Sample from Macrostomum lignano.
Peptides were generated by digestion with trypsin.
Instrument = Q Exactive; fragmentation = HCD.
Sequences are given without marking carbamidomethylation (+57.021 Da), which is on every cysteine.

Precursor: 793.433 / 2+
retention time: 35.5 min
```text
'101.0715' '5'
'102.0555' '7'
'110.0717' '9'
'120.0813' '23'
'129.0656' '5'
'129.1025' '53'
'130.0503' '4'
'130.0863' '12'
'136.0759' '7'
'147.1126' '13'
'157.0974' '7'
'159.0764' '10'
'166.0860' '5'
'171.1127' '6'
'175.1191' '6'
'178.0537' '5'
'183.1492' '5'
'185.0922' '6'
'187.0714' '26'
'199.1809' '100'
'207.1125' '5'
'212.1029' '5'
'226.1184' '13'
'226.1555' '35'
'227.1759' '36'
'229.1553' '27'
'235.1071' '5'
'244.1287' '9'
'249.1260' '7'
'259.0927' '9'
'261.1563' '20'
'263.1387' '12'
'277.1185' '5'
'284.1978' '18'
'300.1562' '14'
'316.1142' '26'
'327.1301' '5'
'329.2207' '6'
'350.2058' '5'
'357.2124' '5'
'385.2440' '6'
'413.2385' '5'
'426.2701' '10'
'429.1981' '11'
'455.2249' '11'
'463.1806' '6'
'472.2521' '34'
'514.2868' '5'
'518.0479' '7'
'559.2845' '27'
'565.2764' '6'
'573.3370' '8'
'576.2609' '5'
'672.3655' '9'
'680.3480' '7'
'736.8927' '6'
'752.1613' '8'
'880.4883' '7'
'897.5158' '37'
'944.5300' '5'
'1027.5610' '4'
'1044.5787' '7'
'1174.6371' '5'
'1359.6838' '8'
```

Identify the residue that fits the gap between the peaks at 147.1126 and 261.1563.
The two peaks differ by 114.0437; this matches asparagine (N), residue mass 114.0429.

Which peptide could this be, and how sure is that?
#1 LLGEEFPKISPNNK | 0.99

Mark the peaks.
y(1) at 147.1126; y(2) at 261.1563; y(4) at 472.2521; y(5) at 559.2845; y(6) at 672.3655; y(8) at 897.5158; y(9) at 1044.5787; y(12) at 1359.6838; y(12)^2 at 680.3480; y(13)^2 at 736.8927; b(2) at 227.1759; b(3) at 284.1978; b(4) at 413.2385; b(9)^2 at 514.2868; y(1)-H2O at 129.1025; y(1)-NH3 at 130.0863; y(2)-NH3 at 244.1287; y(4)-NH3 at 455.2249; y(8)-NH3 at 880.4883; y(9)-NH3 at 1027.5610; a(2) at 199.1809; a(4) at 385.2440; SP-CO internal at 157.0974; GE-CO internal at 159.0764; LG internal at 171.1127; SP internal at 185.0922; GE internal at 187.0714; PN internal at 212.1029; PK internal at 226.1555; EE internal at 259.0927; EF internal at 277.1185; LGE internal at 300.1562; GEE internal at 316.1142; KIS internal at 329.2207; PKIS internal at 426.2701; LGEE internal at 429.1981; GEEF internal at 463.1806; immonium E at 102.0555; immonium F at 120.0813